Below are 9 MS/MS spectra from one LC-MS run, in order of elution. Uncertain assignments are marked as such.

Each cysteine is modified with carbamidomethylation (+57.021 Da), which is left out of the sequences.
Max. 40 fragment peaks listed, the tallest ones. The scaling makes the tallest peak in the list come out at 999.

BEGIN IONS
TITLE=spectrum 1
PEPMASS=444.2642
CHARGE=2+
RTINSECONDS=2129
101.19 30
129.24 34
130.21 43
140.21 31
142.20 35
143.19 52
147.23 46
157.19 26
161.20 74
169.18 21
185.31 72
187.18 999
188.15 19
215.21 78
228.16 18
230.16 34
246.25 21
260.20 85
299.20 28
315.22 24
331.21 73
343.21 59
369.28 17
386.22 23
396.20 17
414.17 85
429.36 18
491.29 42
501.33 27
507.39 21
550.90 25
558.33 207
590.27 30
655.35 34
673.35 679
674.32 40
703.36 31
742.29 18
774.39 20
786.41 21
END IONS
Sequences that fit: {"[Delta:H(2)C(2)]-ISAVTSGVK": 0.85, "something unlisted": 0.15}
Intensity explained: 10%
Labelled peaks:
  129.24 y(1)-H2O
  130.21 y(1)-NH3
  140.21 b(1)
  147.23 y(1)
  228.16 y(2)-H2O
  246.25 y(2)
  331.21 y(7) 2+
  491.29 y(5)
  590.27 y(6)

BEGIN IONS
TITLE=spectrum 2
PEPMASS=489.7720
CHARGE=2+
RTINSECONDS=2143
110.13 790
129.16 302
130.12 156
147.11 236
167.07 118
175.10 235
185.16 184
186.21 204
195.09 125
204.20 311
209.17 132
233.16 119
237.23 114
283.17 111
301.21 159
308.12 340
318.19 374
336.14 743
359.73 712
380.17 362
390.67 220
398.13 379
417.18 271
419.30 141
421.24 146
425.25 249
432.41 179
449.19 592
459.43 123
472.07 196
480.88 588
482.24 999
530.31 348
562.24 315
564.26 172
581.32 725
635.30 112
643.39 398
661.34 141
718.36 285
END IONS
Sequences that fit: {"[Delta:H(2)C(2)]-DGHLIVNGK": 0.85, "something unlisted": 0.15}
Intensity explained: 53%
Labelled peaks:
  110.13 immonium H
  129.16 y(1)-H2O
  147.11 y(1)
  204.20 y(2)
  209.17 y(4) 2+
  301.21 y(3)-NH3
  308.12 a(3)
  318.19 y(3)
  336.14 b(3)
  390.67 y(7) 2+
  417.18 y(4)
  419.30 y(8) 2+
  421.24 a(4)
  449.19 b(4)
  480.88 precursor-H2O 2+
  530.31 y(5)
  562.24 b(5)
  643.39 y(6)
  661.34 b(6)

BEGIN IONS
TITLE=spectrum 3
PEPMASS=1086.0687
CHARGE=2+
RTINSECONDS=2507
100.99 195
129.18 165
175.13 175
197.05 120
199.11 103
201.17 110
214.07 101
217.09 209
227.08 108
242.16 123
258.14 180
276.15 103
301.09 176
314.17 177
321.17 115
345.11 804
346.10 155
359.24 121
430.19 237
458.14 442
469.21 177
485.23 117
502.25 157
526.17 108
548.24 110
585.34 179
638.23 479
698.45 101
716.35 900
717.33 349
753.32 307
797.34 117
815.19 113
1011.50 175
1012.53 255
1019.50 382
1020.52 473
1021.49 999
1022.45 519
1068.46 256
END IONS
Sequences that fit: {"SEQIVTPESSTPVVPNKETK via the M+1 peak": 0.90}
Intensity explained: 37%
Labelled peaks:
  199.11 b(2)-H2O
  217.09 b(2)
  345.11 b(3)
  359.24 y(3)-H2O
  430.19 a(4)
  458.14 b(4)
  698.45 y(6)-H2O
  716.35 y(6)
  717.33 y(6) isotope
  797.34 y(7)-H2O
  1011.50 y(9)
  1012.53 b(19) 2+

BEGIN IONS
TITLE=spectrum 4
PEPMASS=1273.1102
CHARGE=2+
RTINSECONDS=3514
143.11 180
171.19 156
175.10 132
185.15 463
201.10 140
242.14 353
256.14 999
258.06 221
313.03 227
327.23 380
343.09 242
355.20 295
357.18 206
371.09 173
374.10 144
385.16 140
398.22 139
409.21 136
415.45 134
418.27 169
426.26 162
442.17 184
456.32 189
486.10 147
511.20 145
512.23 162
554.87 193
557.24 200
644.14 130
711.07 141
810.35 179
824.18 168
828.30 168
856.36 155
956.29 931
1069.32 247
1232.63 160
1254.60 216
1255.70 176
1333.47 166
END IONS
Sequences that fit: {"IAAVAEDGEPCVTYIGAD[Dehydrated]GAGHYVK": 0.75, "something unlisted": 0.25}
Labelled peaks:
  185.15 b(2)
  256.14 b(3)
  327.23 a(4)
  355.20 b(4)
  398.22 a(5)
  409.21 y(3)
  426.26 b(5)
  810.35 y(8)-H2O
  828.30 y(8)
  856.36 b(9)
  956.29 y(10)
  1069.32 y(11)
  1232.63 y(12)
  1333.47 y(13)

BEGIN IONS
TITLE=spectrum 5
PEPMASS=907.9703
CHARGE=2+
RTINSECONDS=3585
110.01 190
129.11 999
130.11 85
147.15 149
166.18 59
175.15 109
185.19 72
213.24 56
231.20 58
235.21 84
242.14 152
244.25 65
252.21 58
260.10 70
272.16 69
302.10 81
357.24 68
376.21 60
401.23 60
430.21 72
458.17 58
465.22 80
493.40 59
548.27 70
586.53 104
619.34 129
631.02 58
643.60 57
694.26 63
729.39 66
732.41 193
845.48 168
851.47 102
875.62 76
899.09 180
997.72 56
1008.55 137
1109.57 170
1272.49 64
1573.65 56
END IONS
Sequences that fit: {"IKN[Deamidated]GEYTYIINTTAGR": 0.90}
Intensity explained: 32%
Labelled peaks:
  175.15 y(1)
  242.14 b(2)
  357.24 b(3)
  619.34 y(6)
  732.41 y(7)
  845.48 y(8)
  851.47 y(15) 2+
  899.09 precursor-H2O 2+
  1008.55 y(9)
  1109.57 y(10)
  1573.65 y(14)

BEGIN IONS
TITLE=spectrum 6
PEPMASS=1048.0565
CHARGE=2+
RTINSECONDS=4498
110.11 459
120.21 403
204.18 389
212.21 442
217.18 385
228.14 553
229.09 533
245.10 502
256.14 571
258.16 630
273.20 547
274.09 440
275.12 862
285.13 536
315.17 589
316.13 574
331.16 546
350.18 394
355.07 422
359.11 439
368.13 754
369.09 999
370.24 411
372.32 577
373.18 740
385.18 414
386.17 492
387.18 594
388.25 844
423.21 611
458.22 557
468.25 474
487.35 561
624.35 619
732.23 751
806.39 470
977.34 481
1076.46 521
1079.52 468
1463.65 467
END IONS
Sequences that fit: {"LNSAVFPSAQ[Deamidated]GGPLMHVIAGK": 0.95}
Intensity explained: 38%
Labelled peaks:
  110.11 immonium H
  120.21 immonium F
  204.18 y(2)
  228.14 b(2)
  275.12 y(3)
  315.17 b(3)
  368.13 b(4)-H2O
  386.17 b(4)
  388.25 y(4)
  468.25 b(5)-NH3
  487.35 y(5)
  624.35 y(6)
  806.39 y(16) 2+
  1079.52 y(11)
  1463.65 y(15)

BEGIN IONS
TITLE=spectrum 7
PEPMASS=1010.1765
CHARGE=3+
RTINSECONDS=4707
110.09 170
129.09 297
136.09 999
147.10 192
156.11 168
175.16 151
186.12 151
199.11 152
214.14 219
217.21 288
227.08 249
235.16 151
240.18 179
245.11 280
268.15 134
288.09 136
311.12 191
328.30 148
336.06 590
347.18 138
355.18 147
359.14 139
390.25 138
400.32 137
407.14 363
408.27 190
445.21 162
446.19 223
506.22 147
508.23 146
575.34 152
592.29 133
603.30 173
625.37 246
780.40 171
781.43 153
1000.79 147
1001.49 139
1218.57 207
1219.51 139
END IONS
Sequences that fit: {"GDYAVNVNYSVQNAGEKPLEVSTFGQLK via the M+1 peak": 0.90}
Intensity explained: 46%
Labelled peaks:
  129.09 y(1)-H2O
  136.09 immonium Y
  147.10 y(1)
  336.06 b(3)
  347.18 y(6) 2+
  407.14 b(4)
  445.21 y(4)
  506.22 b(5)
  575.34 y(5)-NH3
  592.29 y(5)
  603.30 b(6)-NH3
  780.40 y(7)
  1001.49 b(19)-H2O 2+
  1218.57 y(11) or b(23) 2+

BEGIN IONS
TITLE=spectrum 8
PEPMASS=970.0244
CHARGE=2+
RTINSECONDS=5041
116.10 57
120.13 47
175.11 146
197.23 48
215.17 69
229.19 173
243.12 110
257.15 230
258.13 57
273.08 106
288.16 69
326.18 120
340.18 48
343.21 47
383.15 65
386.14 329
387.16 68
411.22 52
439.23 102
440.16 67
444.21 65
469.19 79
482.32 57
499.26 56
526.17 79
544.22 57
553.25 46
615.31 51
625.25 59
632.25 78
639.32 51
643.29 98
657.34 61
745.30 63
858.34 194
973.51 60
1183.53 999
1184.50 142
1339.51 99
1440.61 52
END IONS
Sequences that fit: {"IE[Methyl]ELTGVPIDIISTGPDR": 0.65, "IEE[Methyl]LTGVPIDIISTGPDR": 0.25}
Positional isomers that this scan does not fully resolve.
Labelled peaks for the leading candidate:
  175.11 y(1)
  229.19 a(2)
  257.15 b(2)
  273.08 y(2)-NH3
  386.14 b(3)
  387.16 y(3)
  444.21 y(4)
  499.26 b(4)
  544.22 y(10) 2+
  615.31 y(6)-NH3
  632.25 y(6)
  639.32 b(6)-H2O
  657.34 b(6)
  745.30 y(7)
  858.34 y(8)
  973.51 y(9)
  1183.53 y(11)
  1184.50 y(11) isotope
  1339.51 y(13)
  1440.61 y(14)

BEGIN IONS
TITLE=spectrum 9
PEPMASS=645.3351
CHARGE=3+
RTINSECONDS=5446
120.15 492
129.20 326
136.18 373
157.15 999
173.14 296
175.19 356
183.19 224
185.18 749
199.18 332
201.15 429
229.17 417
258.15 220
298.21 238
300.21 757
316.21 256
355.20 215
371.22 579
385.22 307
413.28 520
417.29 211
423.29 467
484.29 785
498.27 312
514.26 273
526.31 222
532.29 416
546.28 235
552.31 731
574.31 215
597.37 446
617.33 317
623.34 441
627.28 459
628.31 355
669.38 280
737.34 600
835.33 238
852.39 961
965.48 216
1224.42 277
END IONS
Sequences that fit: {"AIIDAILN[Deamidated]GSLDNAETFR": 0.40, "something unlisted": 0.60}
Labelled peaks:
  120.15 immonium F
  157.15 a(2) or y(1)-H2O
  175.19 y(1)
  185.18 b(2)
  298.21 b(3)
  413.28 b(4)
  423.29 y(3)
  484.29 b(5)
  546.28 y(10)-H2O 2+
  552.31 y(4)
  597.37 b(6)
  623.34 y(5)
  669.38 y(12) 2+
  737.34 y(6)
  835.33 y(7)-NH3
  852.39 y(7)
  965.48 y(8)

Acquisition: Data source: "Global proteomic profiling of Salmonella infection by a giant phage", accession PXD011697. The origin of the sample is Salmonella phage SPN3US. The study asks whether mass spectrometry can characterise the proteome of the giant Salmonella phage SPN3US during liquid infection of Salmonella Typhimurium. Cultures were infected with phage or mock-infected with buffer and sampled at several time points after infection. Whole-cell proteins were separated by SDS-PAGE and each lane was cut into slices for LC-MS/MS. Conditions of this sample: material: cells; medium: M9CA medium with glucose. Proteolysis: trypsin. Analysis was carried out on Orbitrap Fusion Lumos. Fragment m/z values are accurate only to about 0.5.